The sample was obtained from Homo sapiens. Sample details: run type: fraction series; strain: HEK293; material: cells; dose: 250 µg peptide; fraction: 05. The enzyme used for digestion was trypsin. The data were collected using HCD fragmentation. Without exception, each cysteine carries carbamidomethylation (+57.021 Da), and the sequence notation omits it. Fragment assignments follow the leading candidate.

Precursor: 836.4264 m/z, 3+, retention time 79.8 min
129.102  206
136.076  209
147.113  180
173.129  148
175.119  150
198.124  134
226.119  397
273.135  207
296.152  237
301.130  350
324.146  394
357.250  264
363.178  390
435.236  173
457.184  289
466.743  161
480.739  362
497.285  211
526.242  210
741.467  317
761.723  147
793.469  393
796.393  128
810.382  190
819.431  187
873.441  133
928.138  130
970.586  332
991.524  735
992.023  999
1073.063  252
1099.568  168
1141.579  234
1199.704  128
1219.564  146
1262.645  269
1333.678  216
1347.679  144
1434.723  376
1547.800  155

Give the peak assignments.
147.113 = y_1 +K | 357.250 = y_3 +PL | 741.467 = y_6 +ERV | 1099.568 = y_9 +END | 1262.645 = y_10 +Y | 1333.678 = y_11 +A | 1434.723 = y_12 +T | 1547.800 = y_13 +I | 991.524 = y_17 2+ | 1073.063 = y_18 2+ +Y | 1141.579 = y_19 2+ +H | 226.119 = b_2 +PQ | 363.178 = b_3 +H | 526.242 = b_4 +Y | 480.739 = b_8 2+ | 129.102 = y_1-H2O | 198.124 = a_2 | 273.135 = internal HY-CO | 301.130 = internal HY | 435.236 = internal PSIH | 136.076 = imm(Y) | 992.023 = y_17 2+ isotope

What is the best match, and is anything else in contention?
PQHYPSIHITAYENDERVPLK (prob. 0.99)

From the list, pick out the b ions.
b2, b3, b4 and b8.